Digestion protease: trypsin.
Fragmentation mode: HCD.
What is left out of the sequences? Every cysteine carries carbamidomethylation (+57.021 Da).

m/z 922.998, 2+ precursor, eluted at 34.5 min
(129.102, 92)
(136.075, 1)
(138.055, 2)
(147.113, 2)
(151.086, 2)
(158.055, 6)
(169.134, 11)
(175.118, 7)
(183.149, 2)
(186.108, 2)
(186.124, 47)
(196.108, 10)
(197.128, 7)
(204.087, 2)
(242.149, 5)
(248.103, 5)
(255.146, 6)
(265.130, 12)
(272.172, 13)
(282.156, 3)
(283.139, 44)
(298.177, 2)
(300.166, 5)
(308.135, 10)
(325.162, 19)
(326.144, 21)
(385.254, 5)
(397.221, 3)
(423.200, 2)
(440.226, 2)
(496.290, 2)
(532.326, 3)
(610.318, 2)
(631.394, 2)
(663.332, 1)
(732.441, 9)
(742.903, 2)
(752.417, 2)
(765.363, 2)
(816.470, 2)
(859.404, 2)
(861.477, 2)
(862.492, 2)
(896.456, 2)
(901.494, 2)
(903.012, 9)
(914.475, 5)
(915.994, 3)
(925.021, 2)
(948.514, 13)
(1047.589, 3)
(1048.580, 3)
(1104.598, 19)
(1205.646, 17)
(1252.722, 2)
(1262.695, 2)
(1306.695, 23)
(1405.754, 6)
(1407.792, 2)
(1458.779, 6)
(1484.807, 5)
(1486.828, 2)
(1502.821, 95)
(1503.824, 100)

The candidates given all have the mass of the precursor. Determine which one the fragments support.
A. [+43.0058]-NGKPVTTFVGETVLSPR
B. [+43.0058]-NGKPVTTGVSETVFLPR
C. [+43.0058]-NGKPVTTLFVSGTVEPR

The answer is B. Matched b and y ions per candidate: 9 for A, 16 for B and 9 for C.

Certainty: very strong
Peak identities: 175.118 -> y1; 272.172 -> y2; 385.254 -> y3; 532.326 -> y4; 631.394 -> y5; 732.441 -> y6; 861.477 -> y7; 948.514 -> y8; 1047.589 -> y9; 1104.598 -> y10; 1205.646 -> y11; 1306.695 -> y12; 1405.754 -> y13; 1502.821 -> y14; 158.055 -> b1; 440.226 -> b4; 255.146 -> y2-NH3; 1484.807 -> y14-H2O; 742.903 -> y14-H2O++; 325.162 -> b3-H2O; 326.144 -> b3-NH3; 423.200 -> b4-NH3; 914.475 -> precursor-NH3++; 169.134 -> internal PV-CO; 186.124 -> internal GK; 197.128 -> internal PV; 298.177 -> internal PVT; 1503.824 -> y14 M+1